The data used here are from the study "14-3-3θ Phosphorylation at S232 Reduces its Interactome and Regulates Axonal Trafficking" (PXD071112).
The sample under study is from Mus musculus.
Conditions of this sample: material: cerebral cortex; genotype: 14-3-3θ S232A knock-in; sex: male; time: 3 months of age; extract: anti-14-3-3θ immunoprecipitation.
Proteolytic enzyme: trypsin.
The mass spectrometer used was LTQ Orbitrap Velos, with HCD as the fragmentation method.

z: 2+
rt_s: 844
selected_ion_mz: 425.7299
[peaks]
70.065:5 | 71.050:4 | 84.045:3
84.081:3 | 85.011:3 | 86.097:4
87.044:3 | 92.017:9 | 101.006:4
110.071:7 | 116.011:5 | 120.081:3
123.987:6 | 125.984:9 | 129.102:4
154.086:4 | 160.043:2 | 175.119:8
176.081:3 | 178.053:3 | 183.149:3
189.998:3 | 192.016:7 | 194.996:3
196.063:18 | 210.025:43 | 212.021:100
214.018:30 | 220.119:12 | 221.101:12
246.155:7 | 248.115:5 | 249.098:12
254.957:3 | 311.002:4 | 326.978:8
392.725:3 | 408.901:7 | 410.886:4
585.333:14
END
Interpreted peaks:
175.12,y1
246.16,y2
585.33,y5
248.12,b2-H2O
249.10,b2-NH3
70.07,imm. P
84.05,imm. E-H2O
86.10,imm. L/I
110.07,imm. H
First choice: QHPIEAR (99%)
Monoisotopic mass: 849.4457 Da
Precursor error: -0.5 ppm
Bonds covered: 3 of 6
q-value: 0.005
Taxon: Mus musculus